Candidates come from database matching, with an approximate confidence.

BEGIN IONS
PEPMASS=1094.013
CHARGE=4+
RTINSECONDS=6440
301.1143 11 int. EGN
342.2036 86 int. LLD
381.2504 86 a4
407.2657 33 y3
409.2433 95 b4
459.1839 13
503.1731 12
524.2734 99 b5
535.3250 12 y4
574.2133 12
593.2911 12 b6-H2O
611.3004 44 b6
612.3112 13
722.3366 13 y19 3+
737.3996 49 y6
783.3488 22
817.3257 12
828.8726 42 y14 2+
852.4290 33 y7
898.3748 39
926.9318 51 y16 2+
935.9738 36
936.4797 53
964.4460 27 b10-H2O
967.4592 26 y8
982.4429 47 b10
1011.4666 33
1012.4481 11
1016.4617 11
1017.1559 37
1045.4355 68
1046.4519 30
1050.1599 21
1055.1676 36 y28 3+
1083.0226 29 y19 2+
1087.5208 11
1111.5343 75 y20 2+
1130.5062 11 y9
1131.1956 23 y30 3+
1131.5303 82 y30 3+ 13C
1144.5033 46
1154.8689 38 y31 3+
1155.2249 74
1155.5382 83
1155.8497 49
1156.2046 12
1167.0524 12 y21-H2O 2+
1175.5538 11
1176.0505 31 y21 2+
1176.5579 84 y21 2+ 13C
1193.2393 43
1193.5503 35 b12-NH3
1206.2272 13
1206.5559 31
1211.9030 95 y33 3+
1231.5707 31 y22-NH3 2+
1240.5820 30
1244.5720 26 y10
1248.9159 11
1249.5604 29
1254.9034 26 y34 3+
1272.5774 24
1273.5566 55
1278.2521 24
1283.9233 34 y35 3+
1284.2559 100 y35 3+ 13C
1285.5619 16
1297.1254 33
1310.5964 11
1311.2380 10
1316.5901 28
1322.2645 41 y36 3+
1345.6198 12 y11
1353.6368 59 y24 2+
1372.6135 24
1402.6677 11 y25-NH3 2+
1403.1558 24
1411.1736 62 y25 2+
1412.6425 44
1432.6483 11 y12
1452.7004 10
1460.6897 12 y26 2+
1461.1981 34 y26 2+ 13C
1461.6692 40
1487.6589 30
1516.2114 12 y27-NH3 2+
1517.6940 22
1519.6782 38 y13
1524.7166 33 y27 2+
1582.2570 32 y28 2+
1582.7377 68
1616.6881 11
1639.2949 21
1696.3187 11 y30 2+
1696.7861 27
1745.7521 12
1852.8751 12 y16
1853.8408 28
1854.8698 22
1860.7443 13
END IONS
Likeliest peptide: (-17.03)-QALLDSEGNADIDQVDNLQEGPSKPVHSSTNYDDAMQFLK 0.99
Formula: C186H286N50O70S
Monoisotopic mass: 4372.0078 Da
Intensity explained: 57%
Protein's organism: Homo sapiens
Precursor neutral mass: 4372.023 Da
Residues the ladder does not order: Q1-L4, G8-N9, D11-I12, N17-Q19, P22-K24, P25-V26, A35-M36, F38-K40

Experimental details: The sample under study is from Homo sapiens. Sample details: treatment: SP1 motif DNA; method: label-free. Protease used: trypsin. Dissociation method: HCD.